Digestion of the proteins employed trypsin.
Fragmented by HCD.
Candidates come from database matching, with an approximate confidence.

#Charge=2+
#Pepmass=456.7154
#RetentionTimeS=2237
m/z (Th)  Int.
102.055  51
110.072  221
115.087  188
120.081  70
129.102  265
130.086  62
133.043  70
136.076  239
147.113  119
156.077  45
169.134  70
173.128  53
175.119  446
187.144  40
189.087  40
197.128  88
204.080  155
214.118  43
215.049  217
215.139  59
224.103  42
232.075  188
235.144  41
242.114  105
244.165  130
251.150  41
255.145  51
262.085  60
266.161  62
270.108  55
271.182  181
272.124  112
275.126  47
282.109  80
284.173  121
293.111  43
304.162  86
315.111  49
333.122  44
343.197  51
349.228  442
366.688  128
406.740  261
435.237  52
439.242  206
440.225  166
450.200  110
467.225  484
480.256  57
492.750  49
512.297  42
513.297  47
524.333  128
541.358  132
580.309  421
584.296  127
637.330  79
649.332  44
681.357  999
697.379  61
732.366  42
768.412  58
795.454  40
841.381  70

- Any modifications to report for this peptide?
  Yes, it carries carbamidomethylation on C2.

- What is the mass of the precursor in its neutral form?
  911.416 Da, where the mass equals 2 times (m/z − 1.00728).

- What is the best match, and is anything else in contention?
  AC(cam)TIYER (99%)

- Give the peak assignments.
  681.357 y5+; 467.225 y3+; 175.119 y1+; 580.309 y4+; 136.076 Imm-Y; 232.075 b2+; 204.080 a2+; 450.200 y3-NH3+; 304.162 y2+; 841.381 y6+; 133.043 Imm-C(cam); 102.055 Imm-E; 315.111 b3-H2O+; 333.122 b3+

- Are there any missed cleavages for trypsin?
  No missed cleavages.

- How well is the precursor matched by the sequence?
  With a calculated m/z of 456.7158, the error comes to -0.9 ppm.

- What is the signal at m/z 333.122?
  Identity of m/z 333.122: b3+ - the first 3 residues (ACT), charge 1+.

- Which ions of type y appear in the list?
  y1, y2, y3, y4, y5 and y6.